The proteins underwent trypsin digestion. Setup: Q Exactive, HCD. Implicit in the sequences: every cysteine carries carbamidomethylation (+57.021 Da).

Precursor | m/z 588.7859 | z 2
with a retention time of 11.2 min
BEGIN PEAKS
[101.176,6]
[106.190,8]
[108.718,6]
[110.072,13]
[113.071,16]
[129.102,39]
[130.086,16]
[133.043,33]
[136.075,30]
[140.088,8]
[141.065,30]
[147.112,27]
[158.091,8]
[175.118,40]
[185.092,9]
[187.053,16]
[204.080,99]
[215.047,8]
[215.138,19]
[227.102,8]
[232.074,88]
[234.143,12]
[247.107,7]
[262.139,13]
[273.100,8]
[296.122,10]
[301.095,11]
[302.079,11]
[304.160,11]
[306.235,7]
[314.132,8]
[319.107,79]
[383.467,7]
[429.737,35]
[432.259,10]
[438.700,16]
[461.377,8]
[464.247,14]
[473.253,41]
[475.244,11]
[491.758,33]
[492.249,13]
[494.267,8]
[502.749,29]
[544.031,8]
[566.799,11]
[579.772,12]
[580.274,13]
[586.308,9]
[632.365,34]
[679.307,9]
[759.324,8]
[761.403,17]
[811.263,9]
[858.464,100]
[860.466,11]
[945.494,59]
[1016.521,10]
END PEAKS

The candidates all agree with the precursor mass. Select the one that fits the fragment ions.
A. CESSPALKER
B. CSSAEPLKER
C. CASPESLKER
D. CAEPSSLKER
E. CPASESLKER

C fits best. Count the b and y ions that match: 4 for A, 4 for B, 12 for C, 8 for D and 6 for E.

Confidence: high
What each peak is: 175.118 is y1, 304.160 is y2, 432.259 is y3, 632.365 is y5, 761.403 is y6, 858.464 is y7, 429.737 is y7^2, 945.494 is y8, 473.253 is y8^2, 1016.521 is y9, 232.074 is b2, 319.107 is b3, 158.091 is y1-NH3, 464.247 is y8-H2O^2, 301.095 is b3-H2O, 133.043 is a1, 204.080 is a2, 579.772 is precursor-H2O^2, 580.274 is precursor-NH3^2, 185.092 is SP internal, 227.102 is PE internal, 296.122 is SPE-H2O internal, 314.132 is SPE internal